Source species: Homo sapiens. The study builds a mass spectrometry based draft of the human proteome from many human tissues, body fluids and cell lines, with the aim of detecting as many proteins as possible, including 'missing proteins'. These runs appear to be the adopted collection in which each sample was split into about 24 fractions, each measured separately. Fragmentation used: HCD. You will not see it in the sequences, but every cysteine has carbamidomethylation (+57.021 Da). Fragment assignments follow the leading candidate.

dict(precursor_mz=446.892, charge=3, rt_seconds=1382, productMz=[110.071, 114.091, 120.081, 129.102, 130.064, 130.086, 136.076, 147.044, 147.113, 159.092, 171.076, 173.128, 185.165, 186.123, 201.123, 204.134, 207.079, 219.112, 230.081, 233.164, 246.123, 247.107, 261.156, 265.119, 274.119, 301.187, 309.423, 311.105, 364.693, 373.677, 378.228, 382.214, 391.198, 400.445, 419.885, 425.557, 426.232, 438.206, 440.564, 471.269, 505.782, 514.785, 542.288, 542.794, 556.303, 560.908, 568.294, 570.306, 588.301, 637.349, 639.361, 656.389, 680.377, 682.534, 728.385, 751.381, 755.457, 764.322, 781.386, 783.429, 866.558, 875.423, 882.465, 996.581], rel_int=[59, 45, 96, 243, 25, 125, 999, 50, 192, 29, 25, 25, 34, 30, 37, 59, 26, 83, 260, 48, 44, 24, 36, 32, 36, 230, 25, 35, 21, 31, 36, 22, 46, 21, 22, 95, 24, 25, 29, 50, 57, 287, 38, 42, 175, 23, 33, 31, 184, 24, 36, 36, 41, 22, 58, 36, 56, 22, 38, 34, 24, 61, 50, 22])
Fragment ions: {"147.113": "y1 +K", "204.134": "y2 +G", "301.187": "y3 +P", "656.389": "y6 +RQA", "755.457": "y7 +V", "378.228": "y7^2+", "471.269": "y8^2+ +W", "514.785": "y9^2+ +S", "588.301": "y10^2+ +M[Oxidation]", "311.105": "b2 +YM[Oxidation]", "129.102": "y1-H2O", "130.086": "y1-NH3", "186.123": "y2-H2O", "639.361": "y6-NH3", "505.782": "y9-H2O^2+", "556.303": "y10-CH4SO^2+", "247.107": "b2-CH4SO", "425.557": "prec-CH4SO^3+", "246.123": "internal SW-CO", "274.119": "internal SW", "136.076": "immonium Y", "159.092": "immonium W"}
Best candidate: YM[Oxidation]SWVRQAPGK
Confidence: 99%
Other contenders: none close
Modified residues: oxidation on M2 | Elemental formula: C60H91N17O16S | Calculated mass: 1337.6550 Da | Intensity explained: 64% | Backbone bonds with an ion: 8 of 10 | Observed mass: 1337.654 Da | Stretches of unproven order: R6-A8